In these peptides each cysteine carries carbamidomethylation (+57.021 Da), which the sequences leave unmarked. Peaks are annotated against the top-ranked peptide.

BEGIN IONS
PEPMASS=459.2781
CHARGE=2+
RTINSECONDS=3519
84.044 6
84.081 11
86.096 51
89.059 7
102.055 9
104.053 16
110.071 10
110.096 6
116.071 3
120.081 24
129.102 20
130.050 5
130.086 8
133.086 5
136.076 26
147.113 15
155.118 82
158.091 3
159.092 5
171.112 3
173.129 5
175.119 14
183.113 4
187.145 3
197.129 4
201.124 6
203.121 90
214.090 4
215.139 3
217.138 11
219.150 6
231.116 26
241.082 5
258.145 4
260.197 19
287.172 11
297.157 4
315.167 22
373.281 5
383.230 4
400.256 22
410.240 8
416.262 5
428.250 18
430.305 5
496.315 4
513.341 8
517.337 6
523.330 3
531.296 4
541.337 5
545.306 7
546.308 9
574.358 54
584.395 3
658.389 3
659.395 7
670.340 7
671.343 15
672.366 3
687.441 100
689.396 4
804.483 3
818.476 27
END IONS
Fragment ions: y1 +K = 147.113, y2 +I = 260.197, y3 +L = 373.281, y4 +G = 430.305, y5 +S = 517.337, y6 +G = 574.358, y7 +L = 687.441, y8 +M = 818.476, b2 +VM = 231.116, y1-H2O = 129.102, y1-NH3 = 130.086, a2 = 203.121, internal LG = 171.112, internal LGS = 258.145, internal LGSG = 315.167, imm(K-NH3) = 84.081, imm(L/I) = 86.096, imm(M) = 104.053
Suggested sequence: VMLGSGLIK
Estimated confidence: near certain
Elemental formula: C41H76N10O11S | Calculated monoisotopic mass: 916.5416 Da | Precursor mass error: +0.1 ppm | Explained intensity: 54% | Cleavages seen: 8 of 8 | Protein match: Rhoptry protein ROP14 (ROP14, A0A125YXB1) | Protein positions: 253-261 | Neutral mass: 916.542 Da

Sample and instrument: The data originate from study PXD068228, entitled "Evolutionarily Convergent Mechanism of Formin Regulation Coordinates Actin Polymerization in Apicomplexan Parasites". This one is from Toxoplasma gondii ME49. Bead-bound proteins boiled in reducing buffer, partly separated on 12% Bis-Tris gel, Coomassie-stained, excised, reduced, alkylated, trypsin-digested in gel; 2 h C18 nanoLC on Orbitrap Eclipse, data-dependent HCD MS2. Sample conditions: strain: ME49; extract: in-gel tryptic digest. Digestion enzyme: trypsin. Which instrument? Orbitrap Eclipse.